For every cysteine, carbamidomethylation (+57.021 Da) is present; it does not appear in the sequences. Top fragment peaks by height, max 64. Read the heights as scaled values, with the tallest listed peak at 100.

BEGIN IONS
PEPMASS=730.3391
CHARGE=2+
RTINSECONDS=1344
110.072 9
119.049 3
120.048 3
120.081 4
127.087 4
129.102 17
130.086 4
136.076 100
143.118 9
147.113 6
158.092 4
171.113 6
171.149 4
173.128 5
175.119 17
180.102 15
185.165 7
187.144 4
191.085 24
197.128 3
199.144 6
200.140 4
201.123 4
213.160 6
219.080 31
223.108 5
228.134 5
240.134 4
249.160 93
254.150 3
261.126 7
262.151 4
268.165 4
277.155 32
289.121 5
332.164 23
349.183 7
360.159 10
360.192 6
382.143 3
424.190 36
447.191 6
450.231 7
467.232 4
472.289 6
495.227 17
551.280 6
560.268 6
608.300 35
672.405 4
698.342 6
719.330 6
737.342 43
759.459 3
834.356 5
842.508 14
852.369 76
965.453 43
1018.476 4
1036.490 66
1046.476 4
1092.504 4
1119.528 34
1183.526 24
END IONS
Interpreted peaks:
175.119 y(1) +R
262.151 y(2) +S
349.183 y(3) +S
450.231 y(4) +T
551.280 y(5) +T
737.342 y(7) +Q[Deamidated]G
965.453 y(9) +LD
1036.490 y(10) +A
1183.526 y(11) +M[Oxidation]
277.155 b(2) +YI
424.190 b(3) +M[Oxidation]
495.227 b(4) +A
158.092 y(1)-17
719.330 y(7)-18
1018.476 y(10)-18
1119.528 y(11)-64
360.192 b(3)-64
249.160 a(2)
467.232 a(4)
698.342 parent-64^2
191.085 internal M[Oxidation]A-28
219.080 internal M[Oxidation]A
261.126 internal IM[Oxidation]
332.164 internal IM[Oxidation]A
447.191 internal M[Oxidation]ALD
136.076 imm. Y
ID: YIM[Oxidation]ALDQ[Deamidated]GTTSSR
Match probability: 99%
Mods: oxidation on M3 and deamidation on Q7
Molecular formula: C60H98N16O24S
Calculated monoisotopic mass: 1458.6661 Da
Protein match: Glycerol kinase (glpK, F4LVR2)
Precursor neutral mass: 1458.664 Da
Order taken from the database: Y1-I2, L5-D6, Q7-G8

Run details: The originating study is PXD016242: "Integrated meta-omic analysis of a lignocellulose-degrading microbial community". Recorded for this sample: organism: SEM1b microbial consortium (Ruminiclostridium thermocellum, Coprothermobacter proteolyticus, Methanothermobacter thermautotrophicus and others); material: cells from culture; medium: spruce cellulose medium; time: 23 h. Enzymatic digestion was performed using trypsin. Precursors were fragmented using HCD; instrument: Q Exactive.